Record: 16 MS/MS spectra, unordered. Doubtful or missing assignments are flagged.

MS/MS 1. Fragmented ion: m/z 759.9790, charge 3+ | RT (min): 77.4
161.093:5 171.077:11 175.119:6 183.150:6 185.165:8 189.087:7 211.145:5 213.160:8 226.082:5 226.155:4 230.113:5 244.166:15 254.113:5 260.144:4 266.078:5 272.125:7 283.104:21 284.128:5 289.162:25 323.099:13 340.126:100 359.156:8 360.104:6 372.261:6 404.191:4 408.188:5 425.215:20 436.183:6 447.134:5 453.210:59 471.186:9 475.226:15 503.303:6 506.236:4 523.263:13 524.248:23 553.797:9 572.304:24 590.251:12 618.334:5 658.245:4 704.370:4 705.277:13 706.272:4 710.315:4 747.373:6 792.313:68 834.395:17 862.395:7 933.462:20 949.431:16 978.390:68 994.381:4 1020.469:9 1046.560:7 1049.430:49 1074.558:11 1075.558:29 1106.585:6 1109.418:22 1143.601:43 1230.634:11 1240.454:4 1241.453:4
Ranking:
#1 EGPGEEHFEDMASDEDMKPK, 90%
Ion assignments:
244.166: y2
372.261: y3
503.303: y4
618.334: y5
747.373: y6
862.395: y7
949.431: y8
1020.469: y9
284.128: b3
226.155: y2-H2O
1109.418: b10-H2O
1240.454: b11-H2O
1241.453: b11-H2O 13C

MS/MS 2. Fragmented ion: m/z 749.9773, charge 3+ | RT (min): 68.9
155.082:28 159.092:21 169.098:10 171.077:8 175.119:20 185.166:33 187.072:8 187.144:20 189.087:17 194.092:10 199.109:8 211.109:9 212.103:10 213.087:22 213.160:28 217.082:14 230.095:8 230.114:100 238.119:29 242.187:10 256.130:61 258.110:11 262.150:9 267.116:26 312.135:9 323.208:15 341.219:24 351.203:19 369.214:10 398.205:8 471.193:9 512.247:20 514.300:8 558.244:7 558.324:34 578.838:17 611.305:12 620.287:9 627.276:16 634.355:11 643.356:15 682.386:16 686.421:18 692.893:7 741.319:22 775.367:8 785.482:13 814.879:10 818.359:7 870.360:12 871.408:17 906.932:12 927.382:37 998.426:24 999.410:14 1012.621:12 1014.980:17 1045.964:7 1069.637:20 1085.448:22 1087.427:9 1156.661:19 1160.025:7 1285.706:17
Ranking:
#1 QESSFSHSSWSAGENDSYSR, 99%
Ion assignments:
175.119: y1
262.150: y2
512.247: y4
627.276: y5
741.319: y6
870.360: y7
927.382: y8
998.426: y9
1085.448: y10
258.110: b2
230.114: a2
159.092: imm W

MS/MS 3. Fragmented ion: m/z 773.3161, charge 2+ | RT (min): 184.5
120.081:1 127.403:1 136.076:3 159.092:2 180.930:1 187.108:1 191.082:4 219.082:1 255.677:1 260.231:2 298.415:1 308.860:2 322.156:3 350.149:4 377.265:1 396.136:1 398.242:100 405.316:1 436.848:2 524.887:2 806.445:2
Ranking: unidentified

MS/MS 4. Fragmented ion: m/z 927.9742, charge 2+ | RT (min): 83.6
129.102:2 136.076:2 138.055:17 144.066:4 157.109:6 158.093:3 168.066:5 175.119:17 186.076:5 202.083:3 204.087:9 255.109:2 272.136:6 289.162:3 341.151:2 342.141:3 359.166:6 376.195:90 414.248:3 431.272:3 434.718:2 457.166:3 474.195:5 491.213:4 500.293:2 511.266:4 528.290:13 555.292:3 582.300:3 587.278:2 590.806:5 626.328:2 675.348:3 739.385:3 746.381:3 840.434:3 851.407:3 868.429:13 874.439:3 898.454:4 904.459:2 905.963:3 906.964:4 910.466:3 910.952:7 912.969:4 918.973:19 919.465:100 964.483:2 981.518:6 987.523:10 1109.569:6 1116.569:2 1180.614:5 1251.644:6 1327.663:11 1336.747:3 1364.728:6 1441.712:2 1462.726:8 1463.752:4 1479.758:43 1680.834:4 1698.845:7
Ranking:
#1 RGLSNPNELQAAIDSNR, 99%
Ion assignments:
175.119: y1
289.162: y2
376.195: y3
675.348: y6
746.381: y7
874.439: y8
987.523: y9
1116.569: y10
1327.663: y12
1441.712: y13
1698.845: y16
414.248: b4
528.290: b5
739.385: b7
868.429: b8
434.718: b8++
981.518: b9
1109.569: b10
555.292: b10++
1180.614: b11
590.806: b11++
1251.644: b12
626.328: b12++
1364.728: b13
1479.758: b14
1680.834: b16
157.109: y1-H2O
158.093: y1-NH3
272.136: y2-NH3
359.166: y3-NH3
474.195: y4-NH3
587.278: y5-NH3
511.266: b5-NH3
851.407: b8-NH3
964.483: b9-NH3
582.300: b11-NH3++
1462.726: b14-NH3
500.293: a5
840.434: a8
918.973: parent-H2O++
919.465: parent-NH3++
202.083: internal SN

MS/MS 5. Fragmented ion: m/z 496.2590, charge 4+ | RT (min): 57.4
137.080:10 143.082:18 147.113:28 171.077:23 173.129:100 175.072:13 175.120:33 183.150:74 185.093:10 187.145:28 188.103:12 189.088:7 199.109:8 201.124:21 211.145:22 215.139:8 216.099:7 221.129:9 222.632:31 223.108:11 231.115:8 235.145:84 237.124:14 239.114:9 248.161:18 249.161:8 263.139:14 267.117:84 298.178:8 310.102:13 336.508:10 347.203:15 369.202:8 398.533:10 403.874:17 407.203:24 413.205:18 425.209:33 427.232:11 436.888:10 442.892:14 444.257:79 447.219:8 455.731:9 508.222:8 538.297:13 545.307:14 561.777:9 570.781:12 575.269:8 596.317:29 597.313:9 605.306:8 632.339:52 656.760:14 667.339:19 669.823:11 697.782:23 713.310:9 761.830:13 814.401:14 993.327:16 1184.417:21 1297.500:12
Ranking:
#1 RMHIEKDETPLSTPTAR, 99%
Ion assignments:
175.120: y1
347.203: y3
444.257: y4
222.632: y4++
545.307: y5
632.339: y6
425.209: b3
538.297: b4
667.339: b5
455.731: b7++
570.781: b9++
413.205: b10+++
427.232: y4-NH3
407.203: b3-H2O
447.219: b7-NH3++
561.777: b9-H2O++
298.178: internal PLS

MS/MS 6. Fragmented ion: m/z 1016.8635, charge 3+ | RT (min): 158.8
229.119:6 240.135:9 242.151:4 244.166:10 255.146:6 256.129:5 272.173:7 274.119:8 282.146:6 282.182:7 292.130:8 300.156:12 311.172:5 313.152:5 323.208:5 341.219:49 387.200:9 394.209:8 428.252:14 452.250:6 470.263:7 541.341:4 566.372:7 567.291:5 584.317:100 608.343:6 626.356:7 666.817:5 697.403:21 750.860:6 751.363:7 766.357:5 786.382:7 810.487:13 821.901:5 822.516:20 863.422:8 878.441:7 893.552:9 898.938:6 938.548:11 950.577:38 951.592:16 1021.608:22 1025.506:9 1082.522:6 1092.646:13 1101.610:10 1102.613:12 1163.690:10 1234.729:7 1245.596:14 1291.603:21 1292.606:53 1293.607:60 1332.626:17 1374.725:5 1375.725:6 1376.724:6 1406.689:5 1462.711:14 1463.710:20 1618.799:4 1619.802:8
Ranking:
#1 RPSYSSSLFGYSPAAATAAAAAGAPALLSPPK, 99%
Ion assignments:
244.166: y2
341.219: y3
428.252: y4
541.341: y5
822.516: y8
893.552: y9
950.577: y10
1021.608: y11
1092.646: y12
1163.690: y13
1234.729: y14
878.441: b8
1025.506: b9
1082.522: b10
1245.596: b11
1332.626: b12
666.817: b12++
750.860: b14++
786.382: b15++
821.901: b16++
323.208: y3-H2O
863.422: b17-H2O++
898.938: b18-H2O++
240.135: internal PAA
256.129: internal SPA
282.146: internal SPP
282.182: internal PAL
311.172: internal PAAA
751.363: b14++ 13C

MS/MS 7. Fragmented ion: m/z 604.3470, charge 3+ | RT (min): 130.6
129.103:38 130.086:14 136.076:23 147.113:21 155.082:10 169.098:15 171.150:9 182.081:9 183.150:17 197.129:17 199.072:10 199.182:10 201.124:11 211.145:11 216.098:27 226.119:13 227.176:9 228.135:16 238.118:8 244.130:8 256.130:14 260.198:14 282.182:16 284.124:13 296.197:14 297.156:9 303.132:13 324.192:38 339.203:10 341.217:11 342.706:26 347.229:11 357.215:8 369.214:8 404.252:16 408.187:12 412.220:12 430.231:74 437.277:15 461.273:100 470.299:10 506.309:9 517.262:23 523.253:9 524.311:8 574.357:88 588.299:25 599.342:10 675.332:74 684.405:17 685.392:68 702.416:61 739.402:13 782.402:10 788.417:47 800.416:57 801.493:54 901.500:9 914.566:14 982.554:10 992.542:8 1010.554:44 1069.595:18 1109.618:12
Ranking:
#1 EPNVSLGISIVGGQTVIK, 90%
Ion assignments:
147.113: y1
260.198: y2
702.416: y7
914.566: y9
1010.554: b10
1109.618: b11
129.103: y1-H2O
130.086: y1-NH3
684.405: y7-H2O
685.392: y7-NH3
342.706: y7-H2O++
992.542: b10-H2O
982.554: a10
357.215: internal VSLG

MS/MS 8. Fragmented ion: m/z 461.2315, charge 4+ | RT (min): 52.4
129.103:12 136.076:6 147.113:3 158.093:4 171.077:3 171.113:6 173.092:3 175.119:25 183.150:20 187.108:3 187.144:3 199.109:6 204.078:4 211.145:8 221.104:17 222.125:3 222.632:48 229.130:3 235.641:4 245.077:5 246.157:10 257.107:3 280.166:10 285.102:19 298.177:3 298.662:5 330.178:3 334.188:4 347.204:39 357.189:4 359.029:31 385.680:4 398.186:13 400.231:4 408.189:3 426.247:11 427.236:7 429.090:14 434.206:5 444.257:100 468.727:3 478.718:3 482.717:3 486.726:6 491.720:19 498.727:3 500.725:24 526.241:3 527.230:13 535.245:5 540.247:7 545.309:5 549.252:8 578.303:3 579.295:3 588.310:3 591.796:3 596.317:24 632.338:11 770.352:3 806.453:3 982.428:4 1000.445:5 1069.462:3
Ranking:
#1 M[+15.9949]HIEKDETPLSTPTAR, 98%
Ion assignments:
175.119: y1
246.157: y2
347.204: y3
444.257: y4
222.632: y4++
545.309: y5
632.338: y6
285.102: b2
398.186: b3
527.230: b4
770.352: b6
385.680: b6++
1000.445: b8
500.725: b8++
549.252: b9++
158.093: y1-NH3
229.130: y2-NH3
330.178: y3-NH3
426.247: y4-H2O
221.104: b2-CH4SO
334.188: b3-CH4SO
982.428: b8-H2O
491.720: b8-H2O++
540.247: b9-H2O++
257.107: a2
171.113: internal TP-CO
173.092: internal TA
183.150: internal PL-CO
199.109: internal TP
211.145: internal PL
245.077: internal DE
280.166: internal PLS-H2O
298.177: internal PLS

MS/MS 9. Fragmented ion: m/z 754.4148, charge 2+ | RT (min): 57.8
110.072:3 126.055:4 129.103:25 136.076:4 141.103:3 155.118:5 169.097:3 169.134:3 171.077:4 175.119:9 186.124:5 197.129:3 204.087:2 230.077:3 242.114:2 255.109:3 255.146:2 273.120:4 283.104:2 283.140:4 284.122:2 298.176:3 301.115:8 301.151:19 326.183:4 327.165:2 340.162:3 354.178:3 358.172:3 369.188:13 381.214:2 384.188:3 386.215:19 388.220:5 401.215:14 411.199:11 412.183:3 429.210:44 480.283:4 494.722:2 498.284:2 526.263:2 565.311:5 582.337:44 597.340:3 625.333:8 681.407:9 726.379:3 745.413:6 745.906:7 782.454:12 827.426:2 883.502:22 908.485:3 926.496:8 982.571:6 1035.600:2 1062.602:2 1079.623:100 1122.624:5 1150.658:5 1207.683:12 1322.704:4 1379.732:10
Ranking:
#1 KGDGAPVTTVPVPNR, 99%
Ion assignments:
175.119: y1
386.215: y3
582.337: y5
681.407: y6
782.454: y7
883.502: y8
982.571: y9
1079.623: y10
1150.658: y11
1207.683: y12
1322.704: y13
1379.732: y14
186.124: b2
301.151: b3
358.172: b4
429.210: b5
526.263: b6
625.333: b7
726.379: b8
827.426: b9
926.496: b10
1122.624: b12
369.188: y3-NH3
565.311: y5-NH3
1062.602: y10-NH3
169.097: b2-NH3
283.140: b3-H2O
284.122: b3-NH3
340.162: b4-H2O
411.199: b5-H2O
412.183: b5-NH3
908.485: b10-H2O
401.215: a5
597.340: a7
745.413: parent-H2O++
745.906: parent-NH3++
169.134: internal PV-CO
197.129: internal PV
230.077: internal GDG
298.176: internal PVT
301.115: internal GDGA

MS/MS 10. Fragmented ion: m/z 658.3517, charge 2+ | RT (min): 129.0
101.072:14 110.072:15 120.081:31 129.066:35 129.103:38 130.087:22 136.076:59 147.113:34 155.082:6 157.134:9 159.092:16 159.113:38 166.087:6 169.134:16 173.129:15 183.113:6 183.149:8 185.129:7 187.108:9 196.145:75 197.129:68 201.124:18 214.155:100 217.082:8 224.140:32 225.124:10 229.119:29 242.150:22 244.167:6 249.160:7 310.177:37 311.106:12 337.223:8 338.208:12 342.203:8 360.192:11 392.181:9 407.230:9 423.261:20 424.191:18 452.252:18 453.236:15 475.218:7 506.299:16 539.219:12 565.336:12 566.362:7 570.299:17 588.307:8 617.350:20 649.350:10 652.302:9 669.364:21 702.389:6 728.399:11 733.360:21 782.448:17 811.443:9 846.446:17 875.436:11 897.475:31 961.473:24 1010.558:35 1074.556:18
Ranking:
#1 QILDLYM[+15.9949]LYK, 99%
Ion assignments:
147.113: y1
310.177: y2
423.261: y3
570.299: y4
733.360: y5
846.446: y6
961.473: y7
1074.556: y8
242.150: b2
129.103: y1-H2O
130.087: y1-NH3
506.299: y4-CH4SO
669.364: y5-CH4SO
782.448: y6-CH4SO
897.475: y7-CH4SO
1010.558: y8-CH4SO
224.140: b2-H2O
225.124: b2-NH3
337.223: b3-H2O
338.208: b3-NH3
452.252: b4-H2O
453.236: b4-NH3
565.336: b5-H2O
728.399: b6-H2O
875.436: b7-H2O
101.072: a1
214.155: a2
649.350: parent-H2O++
201.124: internal LD-CO
229.119: internal LD
311.106: internal YM[+15.9949]
342.203: internal ILD
392.181: internal DLY
424.191: internal LYM[+15.9949]
539.219: internal DLYM[+15.9949]
136.076: imm Y

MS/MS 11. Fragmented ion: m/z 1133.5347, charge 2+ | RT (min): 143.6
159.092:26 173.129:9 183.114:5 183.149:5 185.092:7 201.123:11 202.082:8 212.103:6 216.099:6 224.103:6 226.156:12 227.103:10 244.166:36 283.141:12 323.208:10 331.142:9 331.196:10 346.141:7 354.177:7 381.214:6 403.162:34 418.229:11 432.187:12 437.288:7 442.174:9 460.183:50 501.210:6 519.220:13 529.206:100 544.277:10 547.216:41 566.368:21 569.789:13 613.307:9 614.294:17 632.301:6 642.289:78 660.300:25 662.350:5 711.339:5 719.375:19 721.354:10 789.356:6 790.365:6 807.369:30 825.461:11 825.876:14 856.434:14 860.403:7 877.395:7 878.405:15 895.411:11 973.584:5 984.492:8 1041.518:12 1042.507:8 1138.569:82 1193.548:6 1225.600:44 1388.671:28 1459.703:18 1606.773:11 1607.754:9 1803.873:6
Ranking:
#1 [-17.0265]-QSFGGSLFAYSPGGAHGMLSSPK, 99%
Ion assignments:
244.166: y2
331.196: y3
418.229: y4
662.350: y6
719.375: y7
856.434: y8
984.492: y10
1041.518: y11
1138.569: y12
569.789: y12++
1225.600: y13
613.307: y13++
1388.671: y14
1459.703: y15
1606.773: y16
346.141: b3
403.162: b4
460.183: b5
547.216: b6
660.300: b7
807.369: b8
878.405: b9
226.156: y2-H2O
721.354: y15-H2O++
442.174: b5-H2O
529.206: b6-H2O
642.289: b7-H2O
789.356: b8-H2O
860.403: b9-H2O
432.187: a5
519.220: a6
632.301: a7
173.129: internal SL-CO
183.114: internal SL-H2O
185.092: internal SP
201.123: internal SL
202.082: internal GGS
212.103: internal PGG
283.141: internal PGGA

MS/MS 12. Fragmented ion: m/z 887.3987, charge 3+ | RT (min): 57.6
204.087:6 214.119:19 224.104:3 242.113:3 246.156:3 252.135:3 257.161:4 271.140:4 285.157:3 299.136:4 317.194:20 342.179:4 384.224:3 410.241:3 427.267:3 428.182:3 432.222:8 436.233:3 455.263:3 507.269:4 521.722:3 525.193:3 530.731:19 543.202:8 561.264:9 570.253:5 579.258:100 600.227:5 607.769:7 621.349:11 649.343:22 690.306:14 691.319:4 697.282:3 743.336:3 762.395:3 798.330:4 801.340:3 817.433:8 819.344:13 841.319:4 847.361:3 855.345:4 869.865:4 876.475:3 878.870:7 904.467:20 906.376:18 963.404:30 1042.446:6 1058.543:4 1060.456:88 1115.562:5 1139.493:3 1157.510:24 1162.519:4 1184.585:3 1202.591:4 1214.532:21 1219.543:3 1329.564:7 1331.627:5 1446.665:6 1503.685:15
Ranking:
#1 AAAAGLGHPASPGGSEDGPPGSEEEDAAR, 99%
Ion assignments:
246.156: y2
317.194: y3
432.222: y4
561.264: y5
690.306: y6
819.344: y7
906.376: y8
963.404: y9
1060.456: y10
530.731: y10++
1157.510: y11
579.258: y11++
1214.532: y12
607.769: y12++
1329.564: y13
878.870: y18++
214.119: b3
285.157: b4
342.179: b5
455.263: b6
649.343: b8
817.433: b10
904.467: b11
1058.543: b13
1115.562: b14
1202.591: b15
1331.627: b16
1446.665: b17
1503.685: b18
801.340: y7-H2O
1042.446: y10-H2O
521.722: y10-H2O++
1139.493: y11-H2O
570.253: y11-H2O++
869.865: y18-H2O++
1184.585: b15-H2O
743.336: b18-H2O++
257.161: a4
427.267: a6
621.349: a8
876.475: a11
224.104: internal SPG-H2O
242.113: internal SPG
252.135: internal GPP
271.140: internal AAAG
299.136: internal SPGG
543.202: internal PGGSED

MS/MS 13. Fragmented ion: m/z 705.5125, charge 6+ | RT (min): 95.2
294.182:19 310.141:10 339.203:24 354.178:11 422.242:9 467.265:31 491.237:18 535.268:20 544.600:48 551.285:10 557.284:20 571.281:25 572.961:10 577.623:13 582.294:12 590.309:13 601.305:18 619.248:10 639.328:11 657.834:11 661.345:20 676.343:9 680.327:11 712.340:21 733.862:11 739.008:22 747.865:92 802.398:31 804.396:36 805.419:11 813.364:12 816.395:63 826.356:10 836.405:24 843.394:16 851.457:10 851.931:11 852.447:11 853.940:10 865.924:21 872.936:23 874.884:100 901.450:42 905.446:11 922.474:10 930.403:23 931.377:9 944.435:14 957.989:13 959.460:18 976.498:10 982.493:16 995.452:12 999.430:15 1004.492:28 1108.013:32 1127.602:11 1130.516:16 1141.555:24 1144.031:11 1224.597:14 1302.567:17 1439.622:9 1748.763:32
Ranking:
#1 VLGGQERPGPGPAHPGGAAHVAPQLQPPDHGDWTYEEQFK, 90%
Ion assignments:
294.182: y2
422.242: y3
551.285: y4
680.327: y5
843.394: y6
944.435: y7
1130.516: y8
1302.567: y10
1439.622: y11
826.356: y13++
1748.763: y14
874.884: y14++
995.452: y16++
1108.013: y18++
739.008: y18+++
853.940: b19++
922.474: b20++
930.403: y15-NH3++
1127.602: b12-H2O
310.141: internal PPD
339.203: internal PQL
354.178: internal PGGAA
467.265: internal PQLQ
491.237: internal PGGAAH
557.284: internal PGPAHP
619.248: internal PPDHGD

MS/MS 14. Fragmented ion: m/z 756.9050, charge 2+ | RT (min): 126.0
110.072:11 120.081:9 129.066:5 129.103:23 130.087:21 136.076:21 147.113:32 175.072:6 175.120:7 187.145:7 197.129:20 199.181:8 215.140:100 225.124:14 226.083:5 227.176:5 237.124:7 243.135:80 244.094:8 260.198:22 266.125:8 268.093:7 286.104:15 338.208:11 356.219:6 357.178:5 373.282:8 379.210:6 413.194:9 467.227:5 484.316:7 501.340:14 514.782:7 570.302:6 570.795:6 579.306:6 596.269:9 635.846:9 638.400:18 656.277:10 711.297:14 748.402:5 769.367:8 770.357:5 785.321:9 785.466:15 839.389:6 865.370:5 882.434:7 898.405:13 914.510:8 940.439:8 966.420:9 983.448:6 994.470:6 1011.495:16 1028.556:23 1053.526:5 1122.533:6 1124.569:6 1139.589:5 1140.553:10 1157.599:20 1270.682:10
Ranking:
#1 ELLENEFHQILK, 99%
Ion assignments:
147.113: y1
260.198: y2
373.282: y3
501.340: y4
638.400: y5
785.466: y6
914.510: y7
1028.556: y8
514.782: y8++
1157.599: y9
579.306: y9++
1270.682: y10
635.846: y10++
243.135: b2
356.219: b3
129.103: y1-H2O
130.087: y1-NH3
484.316: y4-NH3
1139.589: y9-H2O
570.302: y9-H2O++
570.795: y9-NH3++
225.124: b2-H2O
338.208: b3-H2O
994.470: b8-H2O
1122.533: b9-H2O
215.140: a2
748.402: parent-NH3++
199.181: internal LL-CO
226.083: internal EN-H2O
227.176: internal LL
244.094: internal EN
266.125: internal HQ
357.178: internal LEN
379.210: internal HQI
413.194: internal FHQ
110.072: imm H
120.081: imm F

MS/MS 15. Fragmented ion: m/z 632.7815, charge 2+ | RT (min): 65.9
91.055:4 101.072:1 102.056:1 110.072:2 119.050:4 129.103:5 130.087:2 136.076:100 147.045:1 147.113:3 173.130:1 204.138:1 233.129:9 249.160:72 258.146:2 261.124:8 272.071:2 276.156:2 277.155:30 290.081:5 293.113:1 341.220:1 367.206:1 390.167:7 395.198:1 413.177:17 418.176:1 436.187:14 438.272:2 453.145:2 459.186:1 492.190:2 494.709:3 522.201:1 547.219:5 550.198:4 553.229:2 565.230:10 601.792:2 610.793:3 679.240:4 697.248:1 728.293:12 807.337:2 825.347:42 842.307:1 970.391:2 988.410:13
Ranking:
#1 YLYPYEC[+57.0215]EK, 99%
Ion assignments:
147.113: y1
276.156: y2
436.187: y3
565.230: y4
728.293: y5
825.347: y6
413.177: y6++
988.410: y7
494.709: y7++
277.155: b2
129.103: y1-H2O
130.087: y1-NH3
258.146: y2-H2O
418.176: y3-H2O
547.219: y4-H2O
807.337: y6-H2O
970.391: y7-H2O
249.160: a2
233.129: internal YP-CO
261.124: internal YP
272.071: internal EC[+57.0215]-H2O
290.081: internal EC[+57.0215]
293.113: internal YE
390.167: internal PYE
453.145: internal YEC[+57.0215]
550.198: internal PYEC[+57.0215]
553.229: internal YPYE
679.240: internal PYEC[+57.0215]E
102.056: imm E
136.076: imm Y

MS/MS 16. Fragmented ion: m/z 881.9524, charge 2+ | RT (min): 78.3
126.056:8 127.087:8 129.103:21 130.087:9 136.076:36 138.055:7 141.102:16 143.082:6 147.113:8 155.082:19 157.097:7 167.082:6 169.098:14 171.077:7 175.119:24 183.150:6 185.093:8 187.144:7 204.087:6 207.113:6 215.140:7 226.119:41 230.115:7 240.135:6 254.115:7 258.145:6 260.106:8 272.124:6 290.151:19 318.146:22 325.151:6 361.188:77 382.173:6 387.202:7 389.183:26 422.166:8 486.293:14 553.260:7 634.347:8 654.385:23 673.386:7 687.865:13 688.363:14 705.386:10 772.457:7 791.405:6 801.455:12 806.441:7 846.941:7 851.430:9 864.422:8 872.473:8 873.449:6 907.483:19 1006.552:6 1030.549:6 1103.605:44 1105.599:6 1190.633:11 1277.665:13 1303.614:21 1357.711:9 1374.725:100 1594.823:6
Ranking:
#1 APGYPSSPVTTASGTTLR, 99%
Ion assignments:
175.119: y1
634.347: y6
705.386: y7
806.441: y8
907.483: y9
1006.552: y10
1103.605: y11
1190.633: y12
1277.665: y13
1374.725: y14
687.865: y14++
1594.823: y16
169.098: b2
226.119: b3
389.183: b4
688.363: y7-NH3
1357.711: y14-NH3
141.102: a2
361.188: a4
873.449: parent-NH3++
127.087: internal PG-CO
155.082: internal PG
157.097: internal PS-CO
167.082: internal PS-H2O
185.093: internal PS
187.144: internal TL-CO
215.140: internal TL
254.115: internal PSS-H2O
272.124: internal PSS
318.146: internal PGY
136.076: imm Y

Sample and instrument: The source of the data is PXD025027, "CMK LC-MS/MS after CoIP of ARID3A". The biological source of the sample is Homo sapiens. Co-immunoprecipitation of endogenous ARID3A with antibody on Protein G Dynabeads after nuclear extraction; FASP trypsin digestion; nano-LC on a µPAC C18 column with a 180 min gradient; Q Exactive data-dependent HCD top-10. Experimental condition: strain: CMK; health: myeloid leukemia of Down syndrome (cell line); extract: anti-ARID3A pull-down. The enzyme used for digestion was trypsin. The instrument in this experiment was Q Exactive HF; ions were fragmented by HCD.